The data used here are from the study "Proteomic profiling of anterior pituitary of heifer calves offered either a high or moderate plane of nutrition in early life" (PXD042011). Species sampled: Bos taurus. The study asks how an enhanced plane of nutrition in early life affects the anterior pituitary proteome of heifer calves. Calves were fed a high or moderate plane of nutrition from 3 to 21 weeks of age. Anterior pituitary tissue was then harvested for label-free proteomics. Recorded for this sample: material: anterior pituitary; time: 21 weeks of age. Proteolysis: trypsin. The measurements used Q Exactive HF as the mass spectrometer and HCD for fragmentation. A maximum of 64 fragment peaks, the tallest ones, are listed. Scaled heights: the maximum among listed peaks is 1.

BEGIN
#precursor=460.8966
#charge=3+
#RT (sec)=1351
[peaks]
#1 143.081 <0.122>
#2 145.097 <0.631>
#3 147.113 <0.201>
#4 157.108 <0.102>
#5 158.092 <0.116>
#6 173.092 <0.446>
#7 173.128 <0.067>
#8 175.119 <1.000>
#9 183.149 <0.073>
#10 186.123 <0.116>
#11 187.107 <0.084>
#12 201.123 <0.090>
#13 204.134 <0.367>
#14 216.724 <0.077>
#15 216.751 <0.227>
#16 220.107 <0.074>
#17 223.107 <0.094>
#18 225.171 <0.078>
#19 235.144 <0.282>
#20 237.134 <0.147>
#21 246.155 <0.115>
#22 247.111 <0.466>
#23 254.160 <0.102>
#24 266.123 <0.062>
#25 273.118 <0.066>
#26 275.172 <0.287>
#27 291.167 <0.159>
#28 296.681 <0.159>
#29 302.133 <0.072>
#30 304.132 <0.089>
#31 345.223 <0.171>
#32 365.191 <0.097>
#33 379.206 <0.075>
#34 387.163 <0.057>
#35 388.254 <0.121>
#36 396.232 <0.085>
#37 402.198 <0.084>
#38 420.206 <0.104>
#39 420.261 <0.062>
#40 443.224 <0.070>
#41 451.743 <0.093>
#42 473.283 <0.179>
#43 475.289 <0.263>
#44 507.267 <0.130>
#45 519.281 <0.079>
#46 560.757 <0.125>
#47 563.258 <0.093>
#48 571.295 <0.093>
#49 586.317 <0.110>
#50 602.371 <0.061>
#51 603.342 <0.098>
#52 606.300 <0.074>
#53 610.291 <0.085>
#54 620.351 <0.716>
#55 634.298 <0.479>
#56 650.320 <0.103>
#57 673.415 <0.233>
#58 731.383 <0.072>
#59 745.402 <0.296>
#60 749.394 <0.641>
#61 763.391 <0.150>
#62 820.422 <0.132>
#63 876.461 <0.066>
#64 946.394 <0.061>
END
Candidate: QRDYALDVESGK
Estimated confidence: very high
Modifications: none | Monoisotopic mass: 1379.6681 Da | Error: -0.1 ppm | Matched intensity: 17% | Backbone bonds with an ion: 7 of 11 | Measured neutral mass: 1379.668 Da
Ions assigned: 147.11 = y1+ +K, 204.13 = y2+ +G, 291.17 = y3+ +S, 420.21 = y4+ +E, 519.28 = y5+ +V, 563.26 = b4+, 634.30 = b5+ +A, 186.12 = y2-H2O+, 187.11 = y2-NH3+, 402.20 = y4-H2O+, 365.19 = b6-H2O++, 606.30 = a5+
Likely interfering peptide: TAEFQVAR, charge 2, m/z 461.24; its peaks: 173.09 = b2+, 175.12 = y1+, 246.16 = y2+, 302.13 = b3+, 345.22 = y3+, 473.28 = y4+, 620.35 = y5+, 749.39 = y6+